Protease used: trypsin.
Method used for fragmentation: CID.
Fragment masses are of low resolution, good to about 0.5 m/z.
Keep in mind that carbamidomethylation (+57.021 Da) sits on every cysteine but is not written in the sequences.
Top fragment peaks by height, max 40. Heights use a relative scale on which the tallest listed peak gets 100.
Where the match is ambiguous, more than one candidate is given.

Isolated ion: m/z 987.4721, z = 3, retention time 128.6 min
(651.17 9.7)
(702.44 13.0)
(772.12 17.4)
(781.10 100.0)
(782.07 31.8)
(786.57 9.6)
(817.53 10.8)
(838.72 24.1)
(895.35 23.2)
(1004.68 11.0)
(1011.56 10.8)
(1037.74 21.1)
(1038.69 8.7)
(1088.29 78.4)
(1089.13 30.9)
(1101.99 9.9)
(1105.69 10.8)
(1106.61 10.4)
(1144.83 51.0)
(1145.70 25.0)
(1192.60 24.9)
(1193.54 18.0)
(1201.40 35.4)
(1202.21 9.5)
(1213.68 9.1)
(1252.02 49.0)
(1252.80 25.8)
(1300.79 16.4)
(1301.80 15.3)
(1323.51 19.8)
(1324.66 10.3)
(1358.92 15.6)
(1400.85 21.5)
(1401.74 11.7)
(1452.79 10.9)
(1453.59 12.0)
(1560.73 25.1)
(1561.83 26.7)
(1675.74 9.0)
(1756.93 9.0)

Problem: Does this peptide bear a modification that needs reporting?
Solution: Nope.

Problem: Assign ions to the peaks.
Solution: y15(2+) (781.10); y21(2+) (1088.29); y22(2+) (1144.83); y24(2+) (1252.02); y23(2+) (1201.40); y15 M+1 (1561.83); y15 (1560.73); y16(2+) (838.72); y17(2+) (895.35); b13 (1400.85); y20(2+) (1037.74); y15-H2O(2+) (772.12); y13 (1300.79); y26(2+) (1358.92); y13 M+1 (1301.80); y7 (702.44); b13 M+1 (1401.74); y8 (817.53); y10 (1011.56); y13(2+) (651.17); b7 (786.57); y12 (1213.68); y16 (1675.74)

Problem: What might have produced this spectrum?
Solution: FPDVTLITDVALDPYSSDGHDGVVENGK (confidence 90%)

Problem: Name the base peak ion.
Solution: m/z 781.10 is assigned as y15(2+), that is, the last 15 residues (PYSSDGHDGVVENGK), charge 2+.

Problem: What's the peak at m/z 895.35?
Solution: mz=895.35; ion=y17(2+); description=the last 17 residues (LDPYSSDGHDGVVENGK), charge 2+